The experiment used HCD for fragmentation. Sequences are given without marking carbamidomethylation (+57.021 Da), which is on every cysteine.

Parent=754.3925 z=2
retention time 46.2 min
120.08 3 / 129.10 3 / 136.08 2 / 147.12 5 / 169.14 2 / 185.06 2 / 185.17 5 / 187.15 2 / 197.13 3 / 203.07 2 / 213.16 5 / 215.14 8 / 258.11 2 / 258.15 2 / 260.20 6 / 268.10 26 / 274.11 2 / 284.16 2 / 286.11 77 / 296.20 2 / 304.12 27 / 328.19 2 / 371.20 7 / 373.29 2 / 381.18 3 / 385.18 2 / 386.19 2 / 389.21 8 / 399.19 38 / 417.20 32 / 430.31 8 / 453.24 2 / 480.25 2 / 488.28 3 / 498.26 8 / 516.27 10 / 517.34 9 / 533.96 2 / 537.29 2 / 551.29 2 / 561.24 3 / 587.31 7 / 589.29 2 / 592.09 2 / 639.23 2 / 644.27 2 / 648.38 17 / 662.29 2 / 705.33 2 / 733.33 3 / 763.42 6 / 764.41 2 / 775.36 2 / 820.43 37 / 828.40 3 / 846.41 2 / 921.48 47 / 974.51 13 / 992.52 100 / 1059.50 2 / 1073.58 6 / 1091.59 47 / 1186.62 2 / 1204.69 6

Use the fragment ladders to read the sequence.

Taking the precursor at m/z 754.3925 with its charge of 2+, we get a neutral mass of 1506.770 Da.

Start at 19.018 (water plus a proton) and follow the y series from the C-terminus:
y1 147.12: +128.10 = K
y2 260.20: +113.08 = L/I
y3 373.29: +113.09 = L/I
y4 430.31: +57.02 = G
y5 517.34: +87.03 = S
y6 648.38: +131.04 = M
y7 763.42: +115.04 = D
y8 820.43: +57.01 = G
y9 921.48: +101.05 = T
y10 992.52: +71.04 = A
y11 1091.59: +99.07 = V
y12 1204.69: +113.10 = L/I
From the end of the y ladder to the whole peptide (MH+): 303.09 = an open gap

b series, read from the N-terminus, starting from a proton (1.007):
b2 203.07: +202.06 = a gap that could be A + M, or D + S
b3 304.12: +101.05 = T
b4 417.20: +113.08 = L/I
b5 516.27: +99.07 = V
b6 587.31: +71.04 = A

These steps get as far as [202.06 Da]TLVATGDMSGLLK, leaving the gaps open. L is written for L/I.

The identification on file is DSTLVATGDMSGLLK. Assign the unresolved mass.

DS weighs 202.059, for the gap of 202.06.
Whole peptide: calculated 1506.760 Da, measured 1506.770.

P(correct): 0.99
Peak assignments:
129.10  y(1)-18
147.12  y(1)
185.06  b(2)-18
185.17  LV-28 internal
187.15  TL-28 internal
197.13  TL-18 internal
203.07  b(2)
213.16  LV internal
215.14  TL internal
258.15  SGL internal
260.20  y(2)
274.11  TGD internal
286.11  b(3)-18
304.12  b(3)
373.29  y(3)
389.21  a(4)
399.19  b(4)-18
417.20  b(4)
430.31  y(4)
488.28  a(5)
498.26  b(5)-18
516.27  b(5)
517.34  y(5)
537.29  y(11)-18^2
587.31  b(6)
648.38  y(6)
763.42  y(7)
820.43  y(8)
921.48  y(9)
974.51  y(10)-18
992.52  y(10)
1073.58  y(11)-18
1091.59  y(11)
1204.69  y(12)